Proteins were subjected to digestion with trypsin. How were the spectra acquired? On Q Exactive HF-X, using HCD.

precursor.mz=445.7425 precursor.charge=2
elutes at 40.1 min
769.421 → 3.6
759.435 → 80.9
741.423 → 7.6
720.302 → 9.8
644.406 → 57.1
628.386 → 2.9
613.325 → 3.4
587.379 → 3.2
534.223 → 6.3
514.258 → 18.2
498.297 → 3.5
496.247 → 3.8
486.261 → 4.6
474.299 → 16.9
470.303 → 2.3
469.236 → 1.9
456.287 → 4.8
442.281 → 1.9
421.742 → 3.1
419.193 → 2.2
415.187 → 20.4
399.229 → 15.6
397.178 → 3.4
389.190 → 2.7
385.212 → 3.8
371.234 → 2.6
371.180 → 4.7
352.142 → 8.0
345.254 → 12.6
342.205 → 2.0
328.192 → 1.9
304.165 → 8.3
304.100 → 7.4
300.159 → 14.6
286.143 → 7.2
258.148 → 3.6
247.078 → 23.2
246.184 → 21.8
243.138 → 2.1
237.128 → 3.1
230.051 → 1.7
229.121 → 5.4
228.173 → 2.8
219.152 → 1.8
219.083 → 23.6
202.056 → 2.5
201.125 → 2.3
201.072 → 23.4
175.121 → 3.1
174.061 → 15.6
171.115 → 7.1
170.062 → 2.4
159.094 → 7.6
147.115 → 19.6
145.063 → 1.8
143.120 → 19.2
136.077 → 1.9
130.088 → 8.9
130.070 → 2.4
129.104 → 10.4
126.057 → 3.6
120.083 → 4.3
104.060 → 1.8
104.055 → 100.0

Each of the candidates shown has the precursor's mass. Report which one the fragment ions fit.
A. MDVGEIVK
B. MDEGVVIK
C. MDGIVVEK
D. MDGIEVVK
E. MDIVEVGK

Option D.

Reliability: 0.99
What each peak is:
y1	147.115
y2	246.184
y3	345.254
y4	474.299
y5	587.379
y6	644.406
y7	759.435
b2	247.078
b3	304.100
y1-H2O	129.104
y1-NH3	130.088
y2-H2O	228.173
y4-H2O	456.287
y7-H2O	741.423
a2	219.083
internal-GI-CO	143.120
internal-GI	171.115
internal-EV-CO	201.125
internal-EV	229.121
internal-IE	243.138
internal-DGI	286.143
internal-GIE	300.159
internal-EVV	328.192
internal-IEV	342.205
internal-GIEV	399.229
internal-DGIE	415.187
imm M	104.055